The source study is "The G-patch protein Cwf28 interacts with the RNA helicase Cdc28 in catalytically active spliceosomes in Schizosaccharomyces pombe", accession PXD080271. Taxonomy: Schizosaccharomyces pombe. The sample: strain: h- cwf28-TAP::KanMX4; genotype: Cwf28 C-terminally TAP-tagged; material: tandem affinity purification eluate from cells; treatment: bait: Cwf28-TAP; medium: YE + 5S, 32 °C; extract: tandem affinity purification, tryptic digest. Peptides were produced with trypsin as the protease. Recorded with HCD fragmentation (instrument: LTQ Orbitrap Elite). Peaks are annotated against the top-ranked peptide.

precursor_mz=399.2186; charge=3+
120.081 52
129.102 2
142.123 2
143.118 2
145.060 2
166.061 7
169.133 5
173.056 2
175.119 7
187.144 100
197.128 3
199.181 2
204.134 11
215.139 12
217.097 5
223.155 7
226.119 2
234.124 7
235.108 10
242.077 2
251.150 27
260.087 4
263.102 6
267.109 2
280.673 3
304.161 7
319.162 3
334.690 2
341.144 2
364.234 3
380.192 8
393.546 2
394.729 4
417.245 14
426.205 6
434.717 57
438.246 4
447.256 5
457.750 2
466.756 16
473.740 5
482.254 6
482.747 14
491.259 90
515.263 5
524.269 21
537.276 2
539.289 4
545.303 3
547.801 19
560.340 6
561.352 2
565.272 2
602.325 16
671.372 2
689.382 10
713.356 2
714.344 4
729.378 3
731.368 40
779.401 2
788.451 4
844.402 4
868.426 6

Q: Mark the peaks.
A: 175.12 y1+ +R; 304.16 y2+ +E; 417.25 y3+ +L; 545.30 y4+ +Q; 602.33 y5+ +G; 731.37 y6+ +E; 868.43 y7+ +H; 434.72 y7++; 491.26 y8++ +L; 547.80 y9++ +I; 215.14 b2+ +TI; 779.40 b7+; 713.36 y6-H2O+; 714.34 y6-NH3+; 426.21 y7-NH3++; 482.25 y8-H2O++; 482.75 y8-NH3++; 539.29 y9-NH3++; 197.13 b2-H2O+; 187.14 a2+; 393.55 parent-NH3+++; 223.16 internal LH-CO; 251.15 internal LH; 267.11 internal HE; 364.23 internal ILH; 380.19 internal LHE

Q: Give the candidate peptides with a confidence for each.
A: TILHEGQLER [near certain]
Looks chimeric with: FDGSVEIKDGK (3+), giving 204.13 y2+; 263.10 b2+; 319.16 y3+; 447.26 y4+; 560.34 y5+; 689.38 y6+; 788.45 y7+